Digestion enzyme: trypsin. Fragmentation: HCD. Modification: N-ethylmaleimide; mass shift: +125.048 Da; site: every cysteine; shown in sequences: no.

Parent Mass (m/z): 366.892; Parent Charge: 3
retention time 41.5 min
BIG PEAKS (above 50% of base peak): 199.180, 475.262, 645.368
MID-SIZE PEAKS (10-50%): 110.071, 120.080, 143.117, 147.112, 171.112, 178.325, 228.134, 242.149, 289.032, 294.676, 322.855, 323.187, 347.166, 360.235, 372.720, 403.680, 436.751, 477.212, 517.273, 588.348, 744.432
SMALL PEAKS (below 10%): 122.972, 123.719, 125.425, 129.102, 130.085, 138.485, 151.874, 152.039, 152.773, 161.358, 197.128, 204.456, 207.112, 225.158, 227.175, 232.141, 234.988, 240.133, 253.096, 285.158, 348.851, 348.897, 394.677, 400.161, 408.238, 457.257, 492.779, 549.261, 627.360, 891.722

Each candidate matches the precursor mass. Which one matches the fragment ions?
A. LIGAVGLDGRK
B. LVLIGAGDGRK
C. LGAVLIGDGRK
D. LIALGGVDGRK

The answer is A. b and y ions with a match: 12 for A, 3 for B, 7 for C and 5 for D.

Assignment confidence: very strong
Fragment ions: 129.102 [y1-H2O], 130.085 [y1-NH3], 143.117 [int. IG-CO], 147.112 [y1], 171.112 [int. IG], 199.180 [a2], 227.175 [b2], 228.134 [int. GAV], 242.149 [int. IGA], 285.158 [int. GAVG], 294.676 [y5^2], 323.187 [y6^2], 360.235 [y3], 372.720 [y7^2], 408.238 [y8^2], 436.751 [y9^2], 457.257 [y4-H2O], 475.262 [y4], 588.348 [y5], 627.360 [y6-H2O], 645.368 [y6], 744.432 [y7]